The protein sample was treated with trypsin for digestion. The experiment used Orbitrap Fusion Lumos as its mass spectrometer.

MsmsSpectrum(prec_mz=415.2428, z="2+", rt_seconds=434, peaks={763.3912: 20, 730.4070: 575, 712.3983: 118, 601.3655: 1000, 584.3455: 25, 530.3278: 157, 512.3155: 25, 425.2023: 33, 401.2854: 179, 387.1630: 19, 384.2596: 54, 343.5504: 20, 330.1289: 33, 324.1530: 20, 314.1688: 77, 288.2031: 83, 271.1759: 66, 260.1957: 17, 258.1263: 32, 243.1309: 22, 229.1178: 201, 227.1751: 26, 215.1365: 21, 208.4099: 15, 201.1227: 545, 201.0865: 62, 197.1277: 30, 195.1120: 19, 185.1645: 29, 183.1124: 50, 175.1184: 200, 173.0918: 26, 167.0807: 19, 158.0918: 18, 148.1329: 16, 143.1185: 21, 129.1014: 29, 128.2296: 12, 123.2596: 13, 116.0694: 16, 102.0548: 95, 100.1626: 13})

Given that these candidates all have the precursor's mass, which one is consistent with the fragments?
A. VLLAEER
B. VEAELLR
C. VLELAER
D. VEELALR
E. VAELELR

VEAELLR, labeled B. Matched b and y ions per candidate: 2 for A, 7 for B, 2 for C, 5 for D and 4 for E.

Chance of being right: 99%
Annotated peaks: y1+ (175.1184) | y2+ (288.2031) | y3+ (401.2854) | y4+ (530.3278) | y5+ (601.3655) | y6+ (730.4070) | b2+ (229.1178) | y1-NH3+ (158.0918) | y2-NH3+ (271.1759) | y3-NH3+ (384.2596) | y4-H2O+ (512.3155) | y6-H2O+ (712.3983) | a2+ (201.1227) | int(EA-CO) (173.0918) | int(EA) (201.0865) | int(EL-CO) (215.1365) | int(LL) (227.1751) | int(EL) (243.1309) | int(AEL) (314.1688) | int(EAE) (330.1289) | Imm-E (102.0548)